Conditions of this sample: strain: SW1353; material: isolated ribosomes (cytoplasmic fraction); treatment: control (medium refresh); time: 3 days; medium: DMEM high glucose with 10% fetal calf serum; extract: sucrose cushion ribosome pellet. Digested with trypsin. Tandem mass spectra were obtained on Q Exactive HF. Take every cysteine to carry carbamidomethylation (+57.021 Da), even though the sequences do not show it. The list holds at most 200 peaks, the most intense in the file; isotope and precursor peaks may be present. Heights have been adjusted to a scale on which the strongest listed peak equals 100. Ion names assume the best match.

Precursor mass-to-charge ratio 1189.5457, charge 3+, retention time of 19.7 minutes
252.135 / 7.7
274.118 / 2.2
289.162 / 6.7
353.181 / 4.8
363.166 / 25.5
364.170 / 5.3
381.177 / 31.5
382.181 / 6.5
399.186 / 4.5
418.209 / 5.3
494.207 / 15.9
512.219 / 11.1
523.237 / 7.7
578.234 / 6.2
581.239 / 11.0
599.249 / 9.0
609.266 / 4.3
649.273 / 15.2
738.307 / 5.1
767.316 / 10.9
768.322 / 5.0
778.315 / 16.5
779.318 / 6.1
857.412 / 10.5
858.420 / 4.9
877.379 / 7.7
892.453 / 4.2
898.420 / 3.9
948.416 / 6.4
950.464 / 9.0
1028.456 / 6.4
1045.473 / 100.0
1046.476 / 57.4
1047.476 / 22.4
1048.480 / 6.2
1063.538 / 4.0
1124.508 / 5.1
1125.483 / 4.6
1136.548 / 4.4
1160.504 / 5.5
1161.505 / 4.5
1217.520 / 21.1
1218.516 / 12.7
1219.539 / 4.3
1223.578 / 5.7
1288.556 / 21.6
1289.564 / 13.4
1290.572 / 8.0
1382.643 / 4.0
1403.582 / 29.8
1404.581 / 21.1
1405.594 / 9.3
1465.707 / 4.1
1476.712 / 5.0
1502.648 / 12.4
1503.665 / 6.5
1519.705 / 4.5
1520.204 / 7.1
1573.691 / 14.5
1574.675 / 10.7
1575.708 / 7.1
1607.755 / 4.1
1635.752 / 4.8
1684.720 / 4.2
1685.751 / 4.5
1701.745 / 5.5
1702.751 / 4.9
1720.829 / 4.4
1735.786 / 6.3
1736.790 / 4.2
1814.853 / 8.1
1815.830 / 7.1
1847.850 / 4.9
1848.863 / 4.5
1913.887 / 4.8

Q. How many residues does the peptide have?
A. The peptide has 32 residues.

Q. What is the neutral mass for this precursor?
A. 3565.615 Da; that is (m/z − 1.00728) times 3.

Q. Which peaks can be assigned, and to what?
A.
y2 +NR	289.162
y3 +E	418.209
y4 +C	578.234
y5 +A	649.273
y6 +E	778.315
y7 +V	877.379
y8 +A	948.416
y9++ +P	523.237
y10 +D	1160.504
y11 +G	1217.520
y11++	609.266
y13 +DA	1403.582
y14 +V	1502.648
y15 +A	1573.691
y16 +Q	1701.745
y17 +L	1814.853
y18 +V	1913.887
y25++	1382.643
b4	399.186
b9	1045.473
b11 +EN	1288.556
y9-NH3	1028.456
y16-NH3	1684.720
y28-H2O++	1575.708
b4-H2O	381.177
b5-H2O	512.219
b6-H2O	599.249
b8-H2O	898.420
b15-NH3	1735.786
b16-H2O	1847.850
internal SW	274.118
b4-H2O iso1	382.181
y6 iso1	779.318
b9 iso1	1046.476
b9 iso2	1047.476
b9 iso3	1048.480
y10 iso1	1161.505
y11 iso1	1218.516
b11 iso1	1289.564
b11 iso2	1290.572
y13 iso1	1404.581
y13 iso2	1405.594
y16 iso1	1702.751
b15-NH3 iso1	1736.790
b16-H2O iso1	1848.863

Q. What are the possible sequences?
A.
  EPATMSWLEENVHEVLQAVDAGDPAVEACENR (99%)